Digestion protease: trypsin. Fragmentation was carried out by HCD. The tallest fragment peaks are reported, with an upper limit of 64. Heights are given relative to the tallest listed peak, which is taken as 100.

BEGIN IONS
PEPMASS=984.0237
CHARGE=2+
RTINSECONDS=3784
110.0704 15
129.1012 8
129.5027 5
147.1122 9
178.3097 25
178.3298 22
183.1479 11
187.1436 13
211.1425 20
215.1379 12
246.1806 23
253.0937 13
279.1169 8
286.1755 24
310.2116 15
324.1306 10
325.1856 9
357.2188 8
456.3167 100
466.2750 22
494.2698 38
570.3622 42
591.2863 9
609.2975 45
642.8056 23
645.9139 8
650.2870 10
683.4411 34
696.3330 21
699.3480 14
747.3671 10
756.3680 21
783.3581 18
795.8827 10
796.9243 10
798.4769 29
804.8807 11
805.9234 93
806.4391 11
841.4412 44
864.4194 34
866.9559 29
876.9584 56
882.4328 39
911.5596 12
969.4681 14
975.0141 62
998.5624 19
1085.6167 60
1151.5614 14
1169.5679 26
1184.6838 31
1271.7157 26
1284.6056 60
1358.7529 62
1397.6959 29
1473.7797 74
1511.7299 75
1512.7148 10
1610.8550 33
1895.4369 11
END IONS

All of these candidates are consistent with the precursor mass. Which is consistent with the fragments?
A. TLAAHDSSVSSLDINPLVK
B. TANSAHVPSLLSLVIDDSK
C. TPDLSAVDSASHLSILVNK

A. b and y ions matched to peaks: 32 for A, 1 for B and 2 for C.

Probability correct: 0.99
Ion assignments: 110.07 (imm(H)), 129.10 (y1-H2O), 147.11 (y1), 183.15 (internal-PL-CO), 187.14 (a2), 211.14 (internal-PL), 215.14 (b2), 246.18 (y2), 253.09 (internal-HD), 286.18 (b3), 310.21 (internal-PLV), 324.13 (internal-AHD), 325.19 (internal-INP), 357.22 (b4), 456.32 (y4), 466.28 (a5), 494.27 (b5), 570.36 (y5), 591.29 (b6-H2O), 609.30 (b6), 642.81 (b13++), 683.44 (y6), 696.33 (b7), 699.35 (b14++), 747.37 (b15-H2O++), 756.37 (b15++), 783.36 (b8), 795.88 (b16-H2O++), 796.92 (y15-H2O++), 798.48 (y7), 805.92 (y15++), 841.44 (y16++), 864.42 (b9-H2O), 876.96 (y17++), 882.43 (b9), 911.56 (y8), 969.47 (b10), 975.01 (parent-H2O++), 1085.62 (y10), 1151.56 (b12-H2O), 1169.57 (b12), 1184.68 (y11), 1271.72 (y12), 1284.61 (b13), 1358.75 (y13), 1397.70 (b14), 1473.78 (y14), 1511.73 (b15), 1610.86 (y15)